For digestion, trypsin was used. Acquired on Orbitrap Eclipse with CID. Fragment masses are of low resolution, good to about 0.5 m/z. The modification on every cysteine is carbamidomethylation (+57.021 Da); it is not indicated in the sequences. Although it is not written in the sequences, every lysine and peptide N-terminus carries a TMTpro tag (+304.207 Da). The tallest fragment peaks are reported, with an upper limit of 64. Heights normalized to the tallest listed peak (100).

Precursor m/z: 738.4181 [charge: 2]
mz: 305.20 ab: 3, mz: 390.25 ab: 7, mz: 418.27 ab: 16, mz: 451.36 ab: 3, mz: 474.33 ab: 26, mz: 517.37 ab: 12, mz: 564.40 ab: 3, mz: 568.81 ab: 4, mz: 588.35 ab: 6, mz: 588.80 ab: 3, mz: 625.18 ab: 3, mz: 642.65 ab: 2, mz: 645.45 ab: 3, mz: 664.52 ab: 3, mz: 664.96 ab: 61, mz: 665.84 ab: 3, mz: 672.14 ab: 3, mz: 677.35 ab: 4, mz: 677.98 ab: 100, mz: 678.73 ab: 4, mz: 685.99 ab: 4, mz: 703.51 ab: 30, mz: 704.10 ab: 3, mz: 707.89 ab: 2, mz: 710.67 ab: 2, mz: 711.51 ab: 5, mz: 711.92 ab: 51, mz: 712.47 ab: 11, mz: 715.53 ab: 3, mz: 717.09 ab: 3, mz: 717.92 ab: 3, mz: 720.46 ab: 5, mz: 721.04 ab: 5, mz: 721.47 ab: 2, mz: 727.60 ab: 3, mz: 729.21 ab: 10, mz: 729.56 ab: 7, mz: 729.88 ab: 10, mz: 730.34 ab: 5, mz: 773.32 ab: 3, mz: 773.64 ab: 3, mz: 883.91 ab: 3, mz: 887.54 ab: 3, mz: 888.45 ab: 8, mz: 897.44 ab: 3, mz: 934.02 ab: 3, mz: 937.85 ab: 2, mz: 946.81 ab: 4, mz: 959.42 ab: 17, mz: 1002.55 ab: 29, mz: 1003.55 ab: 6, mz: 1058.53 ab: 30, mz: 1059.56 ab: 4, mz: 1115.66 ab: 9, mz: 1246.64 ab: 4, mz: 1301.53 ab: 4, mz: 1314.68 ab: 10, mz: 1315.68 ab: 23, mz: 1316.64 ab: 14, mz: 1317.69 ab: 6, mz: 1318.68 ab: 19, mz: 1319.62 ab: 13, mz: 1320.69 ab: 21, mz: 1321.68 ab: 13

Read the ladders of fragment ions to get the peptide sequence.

Given a precursor m/z of 738.4181 and a charge of 2+, the neutral mass equals 1474.822 Da.

y ladder from the C-terminus, baseline water + proton = 19.018:
y ion 474.33: +455.31 = residues left unassigned
y ion 703.51: +229.18 = a gap that could be D + N, or Q + T
y ion 888.45: +184.94 = a gap that could be A + N, or G + Q
y ion 959.42: +70.97 = A
y ion 1058.53: +99.11 = V
Going from the last y ion to the whole peptide (MH+): 417.30 = L/I with the terminal +304.21

b fragments, read from the N-terminus, starting with one proton (1.007):
b1 418.27: +417.26 = L/I with the terminal +304.21
b2 517.37: +99.10 = V
b3 588.35: +70.98 = A
b4 645.45: +57.10 = G
b ion 887.54: +242.09 = a gap that could be E + L/I, or N + Q
b ion 1002.55: +115.01 = D
b ion 1115.66: +113.11 = L/I
MH+ less water exceeds the last b ion by 342.16, corresponding to a gap that could be R + W

From b 645.45, y 703.51 and the neutral mass: 127.88 = Q
From b 887.54, y 703.51 and the neutral mass: 114.21 = tentatively N, or G + G

The steps fix LVAGQ{114.21}DL{342.16}, where a mass stands for residues that they leave open. I and L are not distinguished.

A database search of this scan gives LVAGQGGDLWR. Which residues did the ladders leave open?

Gap 114.21 -> GG (114.043)
Gap 342.16 -> WR (342.180)
Its calculated mass is 1474.822 Da, and the precursor gives 1474.822.

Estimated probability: 99%
Matched peaks: 390.25 a1, 418.27 b1, 474.33 y3, 517.37 b2, 588.35 b3, 645.45 b4, 703.51 y6, 729.21 precursor-H2O^2+, 887.54 b7, 888.45 y8, 959.42 y9, 1002.55 b8, 1003.55 b8 isotope, 1058.53 y10, 1059.56 y10 isotope, 1115.66 b9